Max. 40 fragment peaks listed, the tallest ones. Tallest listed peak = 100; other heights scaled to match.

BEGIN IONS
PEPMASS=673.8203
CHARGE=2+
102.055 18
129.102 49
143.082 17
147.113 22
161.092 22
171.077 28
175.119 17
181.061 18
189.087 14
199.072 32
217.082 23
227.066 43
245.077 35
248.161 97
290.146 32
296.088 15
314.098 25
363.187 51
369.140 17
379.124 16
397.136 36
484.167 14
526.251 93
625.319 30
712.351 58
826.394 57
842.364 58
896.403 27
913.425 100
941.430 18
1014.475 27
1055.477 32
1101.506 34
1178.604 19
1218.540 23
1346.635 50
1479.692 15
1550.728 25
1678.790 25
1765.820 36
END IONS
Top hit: KYNVGGPEPDDR
Probability: 0.90
Calculated monoisotopic mass: 1345.6262 Da
Precursor error: -0.1 ppm
Intensity explained: 18%
Backbone bonds with an ion: 6 of 11
Order not fixed by the main ion series: G5-D10
Peak assignments: y1 175.12, y2 290.15, y8 842.36, y9 941.43, y10 1055.48, y11 1218.54, parent 1346.64, imm E 102.06

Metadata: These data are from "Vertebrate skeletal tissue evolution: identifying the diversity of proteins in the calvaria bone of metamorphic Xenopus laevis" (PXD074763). Species: Xenopus laevis. The study characterises the protein composition of calvaria (frontoparietal) bone from metamorphic Xenopus laevis tadpoles, to compare variation between sister proteins produced by gene duplication. Bone matrix proteins were extracted sequentially with guanidine (E1) and then EDTA (E2) and analysed by shotgun proteomics. Protease used: trypsin. The spectra were recorded on Q Exactive HF-X. Charge deconvolution was applied to those fragments whose charge was readable.